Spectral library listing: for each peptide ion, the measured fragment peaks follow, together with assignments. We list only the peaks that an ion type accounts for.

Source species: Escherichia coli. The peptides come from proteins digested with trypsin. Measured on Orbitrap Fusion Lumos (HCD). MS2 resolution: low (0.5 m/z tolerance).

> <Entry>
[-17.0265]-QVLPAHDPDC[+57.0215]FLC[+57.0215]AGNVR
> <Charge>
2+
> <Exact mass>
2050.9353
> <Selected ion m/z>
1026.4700
| mass/charge | Intensity | Ion |
| ---: | ---: | ---: |
| 110.26 | 18 | imm(H) |
| 175.15 | 20 | y1 |
| 183.14 | 10 | a2 |
| 211.16 | 15 | b2 |
| 306.17 | 14 | b3-H2O |
| 324.24 | 19 | b3 |
| 371.24 | 10 | y3-NH3 |
| 421.19 | 67 | b4 |
| 422.21 | 12 | b4 13C |
| 445.26 | 10 | y4 |
| 516.28 | 15 | y5 |
| 601.27 | 15 | a6 |
| 629.33 | 10 | b6 |
| 676.31 | 17 | y6 |
| 744.31 | 21 | b7 |
| 745.33 | 9 | b7 13C |
| 780.91 | 20 | y13++ |
| 936.45 | 14 | y8 |
| 1096.44 | 39 | y9 |
| 1097.50 | 20 | y9 13C |
| 1308.50 | 100 | y11 |
| 1309.52 | 69 | y11 13C |
| 1423.61 | 18 | y12 |
| 1424.55 | 15 | y12 13C |
| 1560.71 | 11 | y13 |
Confidence: 99%

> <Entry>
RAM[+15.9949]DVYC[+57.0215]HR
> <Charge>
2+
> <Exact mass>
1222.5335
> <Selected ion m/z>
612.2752
| mass/charge | Intensity | Ion |
| ---: | ---: | ---: |
| 129.25 | 24 | a1 |
| 136.18 | 16 | imm(Y) |
| 157.07 | 17 | y1-H2O |
| 175.13 | 100 | y1 |
| 312.29 | 13 | y2 |
| 357.12 | 16 | b3-H2O |
| 455.21 | 12 | y3-NH3 |
| 490.18 | 32 | b4 |
| 534.55 | 44 | y8++ |
| 734.35 | 65 | y5 |
| 849.33 | 23 | y6 |
Confidence: 99%

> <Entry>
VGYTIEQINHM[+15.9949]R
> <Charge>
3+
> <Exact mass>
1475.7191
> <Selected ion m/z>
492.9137
| mass/charge | Intensity | Ion |
| ---: | ---: | ---: |
| 129.20 | 53 | a2 |
| 136.14 | 100 | imm(Y) |
| 157.11 | 61 | b2 |
| 175.18 | 31 | y1 |
| 304.20 | 24 | y2-H2O |
| 322.20 | 37 | y2 |
| 459.24 | 36 | y3 |
| 472.45 | 19 | y7++ |
| 573.27 | 23 | y4 |
| 686.33 | 16 | y5 |
| 814.34 | 16 | y6 |
| 943.44 | 23 | y7 |
Confidence: 99%

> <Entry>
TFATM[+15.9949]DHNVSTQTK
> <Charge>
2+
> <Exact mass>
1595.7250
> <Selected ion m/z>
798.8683
| mass/charge | Intensity | Ion |
| ---: | ---: | ---: |
| 129.09 | 59 | y1-H2O |
| 147.12 | 28 | y1 |
| 221.13 | 100 | a2 |
| 230.15 | 19 | y2-H2O |
| 248.17 | 40 | y2 |
| 249.09 | 70 | b2 |
| 320.20 | 19 | b3 |
| 421.25 | 16 | b4 |
| 564.29 | 27 | y5 |
| 639.52 | 21 | y11++ |
| 663.31 | 17 | y6 |
| 760.45 | 18 | y7-NH3 |
| 777.39 | 28 | y7 |
| 914.44 | 32 | y8 |
Confidence: 99%

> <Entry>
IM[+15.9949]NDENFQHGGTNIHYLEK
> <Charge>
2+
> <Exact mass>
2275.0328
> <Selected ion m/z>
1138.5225
| mass/charge | Intensity | Ion |
| ---: | ---: | ---: |
| 136.18 | 55 | imm(Y) |
| 147.24 | 30 | y1 |
| 261.24 | 42 | b2 |
| 276.23 | 43 | y2 |
| 389.35 | 47 | y3 |
| 473.31 | 23 | b4-NH3 |
| 490.35 | 32 | b4 |
| 535.31 | 23 | y4-NH3 |
| 552.36 | 100 | y4 |
| 553.35 | 47 | y4 13C |
| 671.42 | 26 | y5-H2O |
| 689.43 | 69 | y5 |
| 690.44 | 36 | y5 13C |
| 880.38 | 23 | b7 |
| 1057.56 | 24 | y9-NH3 |
| 1074.60 | 39 | y9 |
| 1131.59 | 36 | y10 |
| 1132.56 | 26 | y10 13C |
| 1268.55 | 33 | y11 |
| 1269.55 | 32 | y11 13C |
Confidence: 99%